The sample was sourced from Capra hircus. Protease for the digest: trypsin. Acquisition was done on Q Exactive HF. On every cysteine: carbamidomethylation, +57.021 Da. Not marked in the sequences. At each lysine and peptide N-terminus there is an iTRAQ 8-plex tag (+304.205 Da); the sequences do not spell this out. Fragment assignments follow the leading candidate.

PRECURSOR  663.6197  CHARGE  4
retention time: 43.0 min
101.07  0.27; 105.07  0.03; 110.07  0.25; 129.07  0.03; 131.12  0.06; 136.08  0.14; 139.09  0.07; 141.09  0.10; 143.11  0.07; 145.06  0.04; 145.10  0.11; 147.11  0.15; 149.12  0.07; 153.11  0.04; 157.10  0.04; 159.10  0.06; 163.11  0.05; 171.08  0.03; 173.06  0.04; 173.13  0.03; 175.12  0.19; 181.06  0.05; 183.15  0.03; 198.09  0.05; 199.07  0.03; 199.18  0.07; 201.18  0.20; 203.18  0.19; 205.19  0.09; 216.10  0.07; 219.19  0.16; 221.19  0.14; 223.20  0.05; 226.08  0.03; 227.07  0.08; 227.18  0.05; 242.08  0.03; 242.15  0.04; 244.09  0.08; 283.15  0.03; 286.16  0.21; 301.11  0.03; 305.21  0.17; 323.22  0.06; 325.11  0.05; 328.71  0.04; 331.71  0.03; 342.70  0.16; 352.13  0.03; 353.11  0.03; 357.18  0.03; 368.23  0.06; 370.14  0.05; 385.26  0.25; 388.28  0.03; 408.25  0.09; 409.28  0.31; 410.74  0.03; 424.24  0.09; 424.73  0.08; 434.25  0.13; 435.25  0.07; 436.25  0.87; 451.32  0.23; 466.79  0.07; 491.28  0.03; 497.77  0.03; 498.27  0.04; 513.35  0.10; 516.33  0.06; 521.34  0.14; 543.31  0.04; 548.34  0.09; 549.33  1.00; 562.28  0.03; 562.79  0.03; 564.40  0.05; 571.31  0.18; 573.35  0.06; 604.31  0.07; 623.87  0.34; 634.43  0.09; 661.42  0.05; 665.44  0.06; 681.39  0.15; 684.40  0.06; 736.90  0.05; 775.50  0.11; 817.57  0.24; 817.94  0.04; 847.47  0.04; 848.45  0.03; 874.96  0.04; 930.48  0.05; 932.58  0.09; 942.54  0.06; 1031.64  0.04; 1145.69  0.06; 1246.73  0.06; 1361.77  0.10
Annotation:
y1 +R	175.12
y3 +PL	385.26
y4 +K	817.57
y4^2	409.28
y5 +D	932.58
y5^2	466.79
y6 +V	1031.64
y6^2	516.33
y7 +N	1145.69
y7^2	573.35
y8 +T	1246.73
y8^2	623.87
y9 +N[Deamidated]	1361.77
y9^2	681.39
y13^2	874.96
y15^4 +IQ	498.27
b1 +M	436.25
b2 +I	549.33
b4 +LI	775.50
y3-NH3	368.23
y10-NH3^2	736.90
y14-NH3^2	930.48
a1	408.25
a2	521.34
a3	634.43
int. GS	145.06
int. DG	173.06
int. SQ-H2O	198.09
int. IL-CO	199.18
int. SQ	216.10
int. IL	227.18
int. IQ	242.15
int. QD	244.09
int. QDG	301.11
int. IQD	357.18
Imm-Q	101.07
Possible sequences: {"MILIQDGSQN[Deamidated]TNVDKPLR": "confident"}
PTMs: deamidation on N10; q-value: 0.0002; Stretches of unproven order: D6-Q9, P16-L17